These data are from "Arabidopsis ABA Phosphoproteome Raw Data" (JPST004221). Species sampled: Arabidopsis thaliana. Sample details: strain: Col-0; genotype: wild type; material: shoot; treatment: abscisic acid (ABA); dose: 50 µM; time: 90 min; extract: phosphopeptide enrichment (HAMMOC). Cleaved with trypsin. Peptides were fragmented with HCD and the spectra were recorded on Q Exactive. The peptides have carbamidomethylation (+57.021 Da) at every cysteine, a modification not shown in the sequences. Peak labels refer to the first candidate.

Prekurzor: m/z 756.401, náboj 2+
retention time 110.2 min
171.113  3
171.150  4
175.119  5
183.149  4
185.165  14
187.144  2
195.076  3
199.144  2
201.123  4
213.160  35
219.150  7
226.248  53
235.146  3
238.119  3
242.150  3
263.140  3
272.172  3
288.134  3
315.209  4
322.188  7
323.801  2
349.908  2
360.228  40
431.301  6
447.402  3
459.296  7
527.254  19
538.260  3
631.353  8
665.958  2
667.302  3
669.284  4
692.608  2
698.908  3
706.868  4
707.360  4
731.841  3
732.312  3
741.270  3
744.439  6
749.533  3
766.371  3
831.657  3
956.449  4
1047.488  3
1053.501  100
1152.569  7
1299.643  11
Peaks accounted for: y1 +R 175.119 | y2 +F 322.188 | y4 +TD 538.260 | y5 +E 667.302 | y6 +V 766.371 | y7 +W[Trp->Kynurenin] 956.449 | y8 +P 1053.501 | y8 2+ 527.254 | y9 +V 1152.569 | y10 +F 1299.643 | y11 2+ +L 706.868 | b2 +VL 213.160 | b3 +F 360.228 | b4 +V 459.296 | a2 185.165 | a4 431.301 | int(PW[Trp->Kynurenin]) 288.134
Top hit: VLFVPW[Trp->Kynurenin]VETDFR (good, 90%)
Elemental formula: C73H106N16O19
Explained intensity: 64%
Bond coverage: 10 of 11
Observed mass: 1510.787 Da
Order not shown by the fragments: T9-D10